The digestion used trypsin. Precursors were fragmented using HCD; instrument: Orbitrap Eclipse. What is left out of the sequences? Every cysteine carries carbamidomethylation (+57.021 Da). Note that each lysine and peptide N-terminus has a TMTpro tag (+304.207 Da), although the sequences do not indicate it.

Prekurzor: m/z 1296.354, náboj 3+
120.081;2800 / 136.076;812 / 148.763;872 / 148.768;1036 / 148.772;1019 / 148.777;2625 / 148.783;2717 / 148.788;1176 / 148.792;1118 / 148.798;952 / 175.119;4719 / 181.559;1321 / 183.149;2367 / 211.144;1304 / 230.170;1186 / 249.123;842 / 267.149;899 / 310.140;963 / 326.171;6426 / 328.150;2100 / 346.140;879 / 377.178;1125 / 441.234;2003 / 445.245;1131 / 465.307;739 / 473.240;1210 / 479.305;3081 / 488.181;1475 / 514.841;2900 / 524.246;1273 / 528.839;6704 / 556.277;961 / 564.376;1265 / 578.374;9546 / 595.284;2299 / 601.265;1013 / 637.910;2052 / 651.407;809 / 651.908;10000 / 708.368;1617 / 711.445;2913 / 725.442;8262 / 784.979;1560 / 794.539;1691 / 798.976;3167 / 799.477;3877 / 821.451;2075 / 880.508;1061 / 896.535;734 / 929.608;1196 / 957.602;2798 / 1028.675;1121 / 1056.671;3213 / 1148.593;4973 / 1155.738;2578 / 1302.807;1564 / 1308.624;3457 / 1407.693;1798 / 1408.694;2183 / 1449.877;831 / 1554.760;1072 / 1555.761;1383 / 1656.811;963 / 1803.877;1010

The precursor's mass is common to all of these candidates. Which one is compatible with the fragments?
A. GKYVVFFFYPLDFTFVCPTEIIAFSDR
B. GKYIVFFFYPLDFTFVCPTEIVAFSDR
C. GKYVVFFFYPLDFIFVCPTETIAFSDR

A
Totals of matched b and y ions: 23 for A, 7 for B and 18 for C.

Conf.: 99%
Interpreted peaks: 651.908 b6(2+); 578.374 b5(2+); 725.442 b7(2+); 528.839 b4(2+); 326.171 int. PLD; 1148.593 y10; 175.119 y1; 799.477 b8(2+) isotope; 1308.624 y11; 1056.671 b4; 798.976 b8(2+); 479.305 b3(2+); 120.081 immonium F; 957.602 b3; 1155.738 b5; 183.149 int. PL-CO; 595.284 y5; 1408.694 y12 isotope; 328.150 int. PTE; 821.451 y7; 441.234 int. PTEI; 1407.693 y12; 794.539 b2; 708.368 y6; 1302.807 b6; 488.181 int. CPTE; 1555.761 y13 isotope; 211.144 int. PL; 524.246 y4; 473.240 int. PLDF; 929.608 a3; 377.178 y3; 1028.675 a4; 1554.760 y13; 880.508 b9(2+); 310.140 int. PTE-H2O; 249.123 int. FT; 1449.877 b7; 136.076 immonium Y